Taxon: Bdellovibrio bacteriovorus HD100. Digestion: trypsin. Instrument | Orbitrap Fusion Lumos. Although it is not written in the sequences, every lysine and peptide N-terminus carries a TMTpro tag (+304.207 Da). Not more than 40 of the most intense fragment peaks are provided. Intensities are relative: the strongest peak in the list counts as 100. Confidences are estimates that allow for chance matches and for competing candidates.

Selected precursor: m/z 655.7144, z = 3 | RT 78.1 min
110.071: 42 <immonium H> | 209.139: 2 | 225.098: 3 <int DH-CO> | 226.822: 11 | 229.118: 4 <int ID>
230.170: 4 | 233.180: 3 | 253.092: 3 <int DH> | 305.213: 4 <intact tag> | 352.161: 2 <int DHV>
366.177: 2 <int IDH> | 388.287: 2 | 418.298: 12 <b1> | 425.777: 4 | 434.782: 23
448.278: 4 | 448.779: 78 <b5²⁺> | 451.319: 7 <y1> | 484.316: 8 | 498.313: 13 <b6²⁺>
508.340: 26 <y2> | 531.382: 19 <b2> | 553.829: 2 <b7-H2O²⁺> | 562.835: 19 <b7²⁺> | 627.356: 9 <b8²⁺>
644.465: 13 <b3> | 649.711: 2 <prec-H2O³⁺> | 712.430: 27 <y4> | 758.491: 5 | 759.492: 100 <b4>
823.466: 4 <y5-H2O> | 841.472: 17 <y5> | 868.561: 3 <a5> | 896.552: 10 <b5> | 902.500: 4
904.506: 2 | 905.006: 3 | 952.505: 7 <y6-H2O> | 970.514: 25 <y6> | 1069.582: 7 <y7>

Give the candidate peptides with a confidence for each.
LLIDHVEEGFGK
Confidence: near certain

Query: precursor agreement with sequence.
Since the calculated m/z is 655.7149, the error works out to -0.7 ppm.

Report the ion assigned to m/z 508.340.
The identity of the m/z 508.340 peak is y2: the last 2 residues (GK), charge 1+.

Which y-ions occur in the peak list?
y1, y2, y4, y5, y6 and y7.

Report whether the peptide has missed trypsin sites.
Count: 0.